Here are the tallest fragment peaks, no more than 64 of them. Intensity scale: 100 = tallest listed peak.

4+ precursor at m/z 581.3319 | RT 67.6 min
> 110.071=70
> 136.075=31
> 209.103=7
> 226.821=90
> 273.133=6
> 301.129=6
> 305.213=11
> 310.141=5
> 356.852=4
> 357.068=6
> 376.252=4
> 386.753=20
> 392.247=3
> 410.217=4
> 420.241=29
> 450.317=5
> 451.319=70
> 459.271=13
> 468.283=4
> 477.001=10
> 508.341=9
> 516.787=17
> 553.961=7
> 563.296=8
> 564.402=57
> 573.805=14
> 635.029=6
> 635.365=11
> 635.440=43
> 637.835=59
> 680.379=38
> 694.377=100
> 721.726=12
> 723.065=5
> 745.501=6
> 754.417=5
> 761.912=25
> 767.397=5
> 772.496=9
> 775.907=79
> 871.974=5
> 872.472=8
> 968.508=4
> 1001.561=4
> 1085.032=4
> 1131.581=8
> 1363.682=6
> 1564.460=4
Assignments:
mz,ion
110.07,Imm-H
136.08,Imm-Y
209.10,int HA
273.13,int YH-CO
301.13,int YH
305.21,tag ion
386.75,y4²⁺
392.25,a1
420.24,b1
451.32,y1
459.27,b5²⁺
468.28,y5²⁺
516.79,b6²⁺
563.30,b12³⁺
564.40,y2
573.81,b7²⁺
635.03,y14³⁺
635.37,y14³⁺ iso1
635.44,y3
637.84,b9²⁺
694.38,b10²⁺
767.40,b11-NH3²⁺
772.50,y4
775.91,b11²⁺
Assignment: (tmtpro)-DLRLDDNAGLYHALK(tmtpro) - confident
PTMs: a TMTpro tag on the N-terminus and a TMTpro tag on K15
Chemical formula: C91[13C]14H170N24[15N]4O30
Calculated monoisotopic mass: 2321.2989 Da
Share of listed intensity explained: 71%
Bond coverage: 10 of 14
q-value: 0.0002

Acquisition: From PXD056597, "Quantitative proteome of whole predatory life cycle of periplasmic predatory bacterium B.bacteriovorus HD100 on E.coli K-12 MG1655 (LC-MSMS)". The specimen is from Bdellovibrio bacteriovorus HD100. Recorded for this sample: strain: HD100 and K-12 MG1655; material: cell pellet; genotype: wild type; medium: Ca/HEPES buffer. Digest: trypsin. Tandem mass spectra were obtained on Orbitrap Fusion Lumos.